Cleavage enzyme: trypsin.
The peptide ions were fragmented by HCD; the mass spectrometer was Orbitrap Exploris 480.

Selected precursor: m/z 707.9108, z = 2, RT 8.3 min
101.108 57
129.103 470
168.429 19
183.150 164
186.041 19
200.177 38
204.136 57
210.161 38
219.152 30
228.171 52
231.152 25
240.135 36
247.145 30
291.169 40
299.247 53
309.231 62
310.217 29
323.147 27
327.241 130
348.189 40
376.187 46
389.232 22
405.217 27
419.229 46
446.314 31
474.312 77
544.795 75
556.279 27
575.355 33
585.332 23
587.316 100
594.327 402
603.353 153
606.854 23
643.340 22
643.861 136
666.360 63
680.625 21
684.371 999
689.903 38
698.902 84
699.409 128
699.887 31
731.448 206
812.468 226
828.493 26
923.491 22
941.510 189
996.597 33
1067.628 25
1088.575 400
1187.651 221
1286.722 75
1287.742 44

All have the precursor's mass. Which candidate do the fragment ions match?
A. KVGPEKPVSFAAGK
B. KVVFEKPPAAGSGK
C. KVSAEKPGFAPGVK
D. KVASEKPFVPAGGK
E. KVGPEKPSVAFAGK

B fits best. b and y ions matched to peaks: 6 for A, 22 for B, 5 for C, 6 for D and 6 for E.

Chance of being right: 0.99
Labelled peaks:
mz,ion
101.11,a1
129.10,y1-18
200.18,a2
204.14,y2
210.16,b2-18
219.15,internal VF-28
228.17,b2
240.14,internal PAA
247.15,internal VF
291.17,y3
299.25,a3
309.23,b3-18
310.22,b3-17
327.24,b3
348.19,y4
376.19,internal VFE
405.22,internal FEK
419.23,y5
446.31,a4
474.31,b4
544.80,y11^2
575.36,a5
587.32,y7
594.33,y12^2
603.35,b5
643.86,y13^2
666.36,y8-18
684.37,y8
698.90,parent-18^2
699.41,parent-18^2 13C
731.45,b6
812.47,y9
828.49,b7
923.49,y10-18
941.51,y10
996.60,b9
1067.63,b10
1088.58,y11
1187.65,y12
1286.72,y13